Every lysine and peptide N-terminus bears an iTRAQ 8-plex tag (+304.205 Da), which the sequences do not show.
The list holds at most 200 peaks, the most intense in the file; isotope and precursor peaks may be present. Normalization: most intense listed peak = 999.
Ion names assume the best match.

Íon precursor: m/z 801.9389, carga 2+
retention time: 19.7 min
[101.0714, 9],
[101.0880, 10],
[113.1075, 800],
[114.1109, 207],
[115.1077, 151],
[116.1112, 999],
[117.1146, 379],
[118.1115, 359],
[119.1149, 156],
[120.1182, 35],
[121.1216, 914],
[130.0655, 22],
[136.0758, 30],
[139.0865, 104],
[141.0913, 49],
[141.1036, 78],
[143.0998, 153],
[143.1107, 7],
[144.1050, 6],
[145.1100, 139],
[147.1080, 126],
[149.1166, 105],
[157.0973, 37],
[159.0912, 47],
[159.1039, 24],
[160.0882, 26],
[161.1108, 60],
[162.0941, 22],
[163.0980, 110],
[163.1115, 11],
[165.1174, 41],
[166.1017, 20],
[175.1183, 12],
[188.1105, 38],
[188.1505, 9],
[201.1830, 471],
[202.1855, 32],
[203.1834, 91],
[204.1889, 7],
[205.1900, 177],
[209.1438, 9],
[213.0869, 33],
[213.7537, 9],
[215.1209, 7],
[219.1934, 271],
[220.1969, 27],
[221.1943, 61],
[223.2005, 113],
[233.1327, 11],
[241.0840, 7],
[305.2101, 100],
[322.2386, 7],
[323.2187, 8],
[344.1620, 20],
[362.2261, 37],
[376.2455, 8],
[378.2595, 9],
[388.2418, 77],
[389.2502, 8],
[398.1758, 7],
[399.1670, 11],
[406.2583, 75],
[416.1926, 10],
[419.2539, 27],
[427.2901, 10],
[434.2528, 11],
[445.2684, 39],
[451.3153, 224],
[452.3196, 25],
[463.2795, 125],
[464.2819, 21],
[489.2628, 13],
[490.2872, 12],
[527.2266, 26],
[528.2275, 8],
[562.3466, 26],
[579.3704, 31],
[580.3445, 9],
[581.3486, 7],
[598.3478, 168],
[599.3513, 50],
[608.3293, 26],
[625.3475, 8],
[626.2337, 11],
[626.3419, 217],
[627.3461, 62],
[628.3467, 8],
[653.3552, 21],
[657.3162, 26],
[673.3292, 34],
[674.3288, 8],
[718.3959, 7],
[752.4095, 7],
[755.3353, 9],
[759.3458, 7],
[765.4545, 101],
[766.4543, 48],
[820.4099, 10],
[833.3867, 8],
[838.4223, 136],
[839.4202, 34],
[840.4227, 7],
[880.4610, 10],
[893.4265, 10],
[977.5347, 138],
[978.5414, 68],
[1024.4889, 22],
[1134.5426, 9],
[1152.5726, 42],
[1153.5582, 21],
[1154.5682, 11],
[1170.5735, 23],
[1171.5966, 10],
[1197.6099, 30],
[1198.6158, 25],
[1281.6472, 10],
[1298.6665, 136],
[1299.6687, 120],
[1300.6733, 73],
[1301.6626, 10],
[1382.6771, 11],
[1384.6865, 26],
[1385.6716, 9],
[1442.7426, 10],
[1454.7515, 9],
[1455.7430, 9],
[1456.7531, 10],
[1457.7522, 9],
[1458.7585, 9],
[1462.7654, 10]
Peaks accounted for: Imm-Q 101.0714 | reporter ion 113.1075 | reporter ion 114.1109 | reporter ion 115.1077 | reporter ion 116.1112 | reporter ion 117.1146 | reporter ion 118.1115 | reporter ion 119.1149 | reporter ion 120.1182 | reporter ion 121.1216 | Imm-Y 136.0758 | Imm-W 159.0912 | cleaved tag 305.2101 | a1 378.2595 | int PDW 399.1670 | b1 406.2583 | b2-H2O 445.2684 | y1 451.3153 | y1 isotope 452.3196 | b2 463.2795 | b2 isotope 464.2819 | y5++ 489.2628 | y2-NH3 562.3466 | y2 579.3704 | a3 598.3478 | a3 isotope 599.3513 | b3-H2O 608.3293 | b3 626.3419 | b3 isotope 627.3461 | b3 2nd isotope 628.3467 | y3 765.4545 | y3 isotope 766.4543 | b5-H2O 820.4099 | b5 838.4223 | b5 isotope 839.4202 | b5 2nd isotope 840.4227 | y4 880.4610 | y5 977.5347 | y5 isotope 978.5414 | b6 1024.4889 | b7-H2O 1134.5426 | b7 1152.5726 | y7 1197.6099 | y7 isotope 1198.6158
Proposed sequence: TGYPDWQK
Estimated confidence: 0.99
Error: -1.9 ppm
Cleavages seen: 7 of 7
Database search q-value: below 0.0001
Protein: V-type proton ATPase subunit C (A0A3Q1EQE9)
Taxon: Acanthochromis polyacanthus
Observed mass: 1601.863 Da
Order taken from the database: none

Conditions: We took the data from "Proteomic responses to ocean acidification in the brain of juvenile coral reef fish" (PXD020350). The sample was taken from Acanthochromis polyacanthus. Digested with trypsin. What were the spectra measured on? Q Exactive HF.